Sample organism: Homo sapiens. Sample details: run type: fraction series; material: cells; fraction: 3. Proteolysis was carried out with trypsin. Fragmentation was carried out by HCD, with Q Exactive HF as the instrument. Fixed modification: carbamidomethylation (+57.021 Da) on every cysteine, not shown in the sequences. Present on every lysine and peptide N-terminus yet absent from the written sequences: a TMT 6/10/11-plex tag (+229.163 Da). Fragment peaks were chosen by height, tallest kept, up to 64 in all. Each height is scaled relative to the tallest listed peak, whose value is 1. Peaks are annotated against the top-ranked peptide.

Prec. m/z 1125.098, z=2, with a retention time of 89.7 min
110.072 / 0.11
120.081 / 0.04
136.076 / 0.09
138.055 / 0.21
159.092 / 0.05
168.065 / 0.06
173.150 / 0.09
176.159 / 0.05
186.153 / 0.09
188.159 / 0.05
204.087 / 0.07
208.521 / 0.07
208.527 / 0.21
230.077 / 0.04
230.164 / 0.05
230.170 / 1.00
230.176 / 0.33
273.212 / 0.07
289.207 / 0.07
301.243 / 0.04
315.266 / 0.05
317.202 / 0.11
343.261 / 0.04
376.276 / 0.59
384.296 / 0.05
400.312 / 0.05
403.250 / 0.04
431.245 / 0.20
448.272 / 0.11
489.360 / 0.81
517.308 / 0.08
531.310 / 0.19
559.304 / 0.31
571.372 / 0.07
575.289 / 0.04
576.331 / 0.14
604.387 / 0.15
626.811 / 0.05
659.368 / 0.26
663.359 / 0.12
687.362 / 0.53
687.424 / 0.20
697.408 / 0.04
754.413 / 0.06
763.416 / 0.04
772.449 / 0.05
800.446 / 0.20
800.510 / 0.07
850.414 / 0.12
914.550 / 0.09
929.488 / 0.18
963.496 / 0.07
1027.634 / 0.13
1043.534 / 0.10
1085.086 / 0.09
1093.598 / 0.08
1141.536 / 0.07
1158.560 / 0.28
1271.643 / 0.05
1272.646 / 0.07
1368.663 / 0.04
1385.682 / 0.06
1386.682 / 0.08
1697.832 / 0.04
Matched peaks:
230.077,int. ND
230.170,intact tag
289.207,a(1)
317.202,b(1)
376.276,y(1)
403.250,a(2)
431.245,b(2)
489.360,y(2)
531.310,a(3)
559.304,b(3)
604.387,y(3)
659.368,a(4)
687.362,b(4)
687.424,y(4)-CH4SO
772.449,a(5)
800.446,b(5)
800.510,y(5)-CH4SO
914.550,y(6)-CH4SO
929.488,b(6)
1027.634,y(7)-CH4SO
1043.534,b(7)
1141.536,b(8)-NH3
1158.560,b(8)
1271.643,b(9)
1272.646,b(9)+i
1368.663,b(10)-NH3
1385.682,b(10)
1386.682,b(10)+i
Call: SNQQLENDLNLM[Oxidation]DIK, very high
Modifications: oxidation on M12; Elemental formula: C89[13C]8H163N23[15N]2O33S; Monoisotopic mass: 2248.1775 Da; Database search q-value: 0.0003; Protein match: Ras GTPase-activating-like protein IQGAP1 (IQGAP1, P46940); Residues: 902-916; Species: Homo sapiens